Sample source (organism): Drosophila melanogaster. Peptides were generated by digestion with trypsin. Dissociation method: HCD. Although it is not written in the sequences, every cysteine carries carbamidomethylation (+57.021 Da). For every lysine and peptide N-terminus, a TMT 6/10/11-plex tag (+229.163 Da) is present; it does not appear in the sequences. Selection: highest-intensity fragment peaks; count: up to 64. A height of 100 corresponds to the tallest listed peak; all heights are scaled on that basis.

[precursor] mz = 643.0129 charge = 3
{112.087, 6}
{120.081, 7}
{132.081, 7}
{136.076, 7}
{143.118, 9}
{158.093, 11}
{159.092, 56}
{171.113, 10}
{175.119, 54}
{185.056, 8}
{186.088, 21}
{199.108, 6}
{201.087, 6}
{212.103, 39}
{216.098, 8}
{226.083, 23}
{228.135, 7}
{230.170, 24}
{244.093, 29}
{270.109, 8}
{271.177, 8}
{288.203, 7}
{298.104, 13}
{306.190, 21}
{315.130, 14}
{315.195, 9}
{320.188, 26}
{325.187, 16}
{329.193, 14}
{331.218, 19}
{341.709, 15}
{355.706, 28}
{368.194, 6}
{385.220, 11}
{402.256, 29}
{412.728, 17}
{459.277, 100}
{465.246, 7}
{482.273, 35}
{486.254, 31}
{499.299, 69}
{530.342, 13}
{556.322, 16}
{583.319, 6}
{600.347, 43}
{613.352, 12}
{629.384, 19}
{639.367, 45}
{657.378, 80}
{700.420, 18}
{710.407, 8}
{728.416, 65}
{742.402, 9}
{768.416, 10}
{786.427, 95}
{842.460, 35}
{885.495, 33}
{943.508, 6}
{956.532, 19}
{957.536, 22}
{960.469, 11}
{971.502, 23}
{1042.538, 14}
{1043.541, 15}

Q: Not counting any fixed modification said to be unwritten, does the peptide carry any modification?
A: Negative.

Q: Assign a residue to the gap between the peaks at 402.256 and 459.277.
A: The spacing of 57.021 matches glycine (G), whose residue mass is 57.021.

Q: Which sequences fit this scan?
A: TAGPTANEAVWTPNLR 99%

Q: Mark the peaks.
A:
459.277 → b3
786.427 → y6
657.378 → b5
499.299 → y4
728.416 → b6
159.092 → immonium W
175.119 → y1
639.367 → b5-18
600.347 → y5
212.103 → internal-PN
482.273 → y4-17
842.460 → b7
885.495 → y7
244.093 → internal-NE
402.256 → b2
230.170 → whole tag
971.502 → b8
226.083 → internal-NE-18
957.536 → y8 M+1
186.088 → internal-AN
956.532 → y8
331.218 → b1
629.384 → a5
700.420 → a6
325.187 → internal-PNL
1043.541 → b9 M+1
1042.538 → b9
315.130 → internal-ANE
158.093 → y1-17
385.220 → y3-17
768.416 → y6-18
171.113 → internal-AV
143.118 → internal-AV-28
710.407 → b6-18
216.098 → internal-NE-28
271.177 → y2-17
228.135 → internal-NL
288.203 → y2
199.108 → internal-PT
201.087 → internal-EA
943.508 → a8
112.087 → immonium R-17
583.319 → y5-17

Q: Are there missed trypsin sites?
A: The peptide contains none.